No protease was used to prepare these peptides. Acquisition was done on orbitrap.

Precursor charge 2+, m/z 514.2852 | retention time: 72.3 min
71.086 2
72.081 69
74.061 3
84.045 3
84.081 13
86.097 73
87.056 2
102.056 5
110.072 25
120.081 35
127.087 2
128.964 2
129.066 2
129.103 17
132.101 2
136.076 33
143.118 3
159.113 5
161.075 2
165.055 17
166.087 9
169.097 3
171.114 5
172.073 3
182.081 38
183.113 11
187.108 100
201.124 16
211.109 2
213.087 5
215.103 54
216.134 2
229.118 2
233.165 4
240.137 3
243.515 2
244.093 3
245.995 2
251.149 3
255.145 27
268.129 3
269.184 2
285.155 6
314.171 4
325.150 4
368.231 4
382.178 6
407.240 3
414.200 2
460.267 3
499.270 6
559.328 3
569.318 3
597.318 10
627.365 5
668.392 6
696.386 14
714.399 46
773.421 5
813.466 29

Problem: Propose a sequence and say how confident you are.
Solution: DVVSKMLHV, probability 99%

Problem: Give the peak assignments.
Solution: 255.145 [y2] | 368.231 [y3] | 499.270 [y4] | 627.365 [y5] | 714.399 [y6] | 813.466 [y7] | 407.240 [y7^2] | 215.103 [b2] | 314.171 [b3] | 773.421 [b7] | 696.386 [y6-H2O] | 187.108 [a2] | 216.134 [SK internal] | 251.149 [LH internal] | 72.081 [imm. V] | 84.081 [imm. K-NH3] | 86.097 [imm. L/I] | 110.072 [imm. H]

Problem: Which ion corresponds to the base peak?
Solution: The peak at m/z 187.108 is the ion a2, which here means the first 2 residues (DV), charge 1+, minus CO.